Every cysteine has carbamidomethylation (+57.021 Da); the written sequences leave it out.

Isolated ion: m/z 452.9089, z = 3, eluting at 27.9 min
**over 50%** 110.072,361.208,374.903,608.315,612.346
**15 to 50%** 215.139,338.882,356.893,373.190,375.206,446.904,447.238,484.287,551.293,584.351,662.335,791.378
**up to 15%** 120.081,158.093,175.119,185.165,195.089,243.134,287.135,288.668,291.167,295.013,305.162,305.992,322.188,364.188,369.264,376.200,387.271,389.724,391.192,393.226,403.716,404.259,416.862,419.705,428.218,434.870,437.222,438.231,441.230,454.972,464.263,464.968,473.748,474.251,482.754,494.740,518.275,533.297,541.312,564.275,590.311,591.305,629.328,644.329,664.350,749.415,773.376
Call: VLRDGAHGSAAFR
Probability: 0.99
Modified residues: none
Molecular formula: C58H93N21O17
Mass error: -0.7 ppm
Share of listed intensity explained: 61%
Source protein: Gamma-glutamylaminecyclotransferase (GGACT, Q9BVM4)
Location: 19-31
Order not fixed by the main ion series: L2-R3
Fragment matches: 110.072 = imm. H | 120.081 = imm. F | 158.093 = y1-NH3 | 175.119 = y1 | 185.165 = a2 | 195.089 = int. HG | 287.135 = int. GSAA | 305.162 = y2-NH3 | 322.188 = y2 | 364.188 = y7-H2O²⁺ | 369.264 = b3 | 373.190 = y7²⁺ | 375.206 = b7²⁺ | 376.200 = y3-NH3 | 393.226 = y3 | 403.716 = b8²⁺ | 428.218 = y9-H2O²⁺ | 437.222 = y9²⁺ | 438.231 = b9-H2O²⁺ | 446.904 = prec-H2O³⁺ | 447.238 = b9²⁺ | 464.263 = y4 | 473.748 = b10-H2O²⁺ | 482.754 = b10²⁺ | 484.287 = b4 | 494.740 = y10²⁺ | 518.275 = b11²⁺ | 541.312 = b5 | 551.293 = y5 | 564.275 = y11-NH3²⁺ | 584.351 = a6 | 590.311 = y6-H2O | 608.315 = y6 | 612.346 = b6 | 629.328 = y12²⁺ | 749.415 = b7

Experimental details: The sample originates from Homo sapiens. For digestion, trypsin was used. Fragmentation was done with HCD.